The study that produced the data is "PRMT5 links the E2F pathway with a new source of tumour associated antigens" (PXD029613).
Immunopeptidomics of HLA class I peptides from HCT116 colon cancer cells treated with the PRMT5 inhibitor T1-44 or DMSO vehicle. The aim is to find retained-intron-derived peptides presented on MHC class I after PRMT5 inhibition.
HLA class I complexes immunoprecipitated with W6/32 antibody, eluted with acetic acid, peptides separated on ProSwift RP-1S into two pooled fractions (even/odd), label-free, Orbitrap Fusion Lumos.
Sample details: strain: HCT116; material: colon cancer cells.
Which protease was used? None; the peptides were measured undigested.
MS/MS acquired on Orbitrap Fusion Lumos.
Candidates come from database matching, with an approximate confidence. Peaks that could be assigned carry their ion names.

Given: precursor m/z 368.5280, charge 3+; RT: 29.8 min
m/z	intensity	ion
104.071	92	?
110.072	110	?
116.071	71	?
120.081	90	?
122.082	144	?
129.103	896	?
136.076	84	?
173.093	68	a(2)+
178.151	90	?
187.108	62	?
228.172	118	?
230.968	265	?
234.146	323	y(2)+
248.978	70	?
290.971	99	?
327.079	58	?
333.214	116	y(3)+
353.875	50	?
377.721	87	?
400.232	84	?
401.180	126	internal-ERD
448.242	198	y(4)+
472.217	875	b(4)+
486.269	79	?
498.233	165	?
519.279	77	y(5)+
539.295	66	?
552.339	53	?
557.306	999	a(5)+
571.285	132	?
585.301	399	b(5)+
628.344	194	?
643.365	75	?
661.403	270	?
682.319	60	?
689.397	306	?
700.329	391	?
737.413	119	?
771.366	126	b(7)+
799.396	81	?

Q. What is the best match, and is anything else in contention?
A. AERDLADVKS
Assignment confidence: 99%

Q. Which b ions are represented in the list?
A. b4, b5 and b7.

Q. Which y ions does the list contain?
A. y2, y3, y4 and y5.

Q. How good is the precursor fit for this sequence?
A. The m/z calculates to 368.5279, so the error is +0.3 ppm.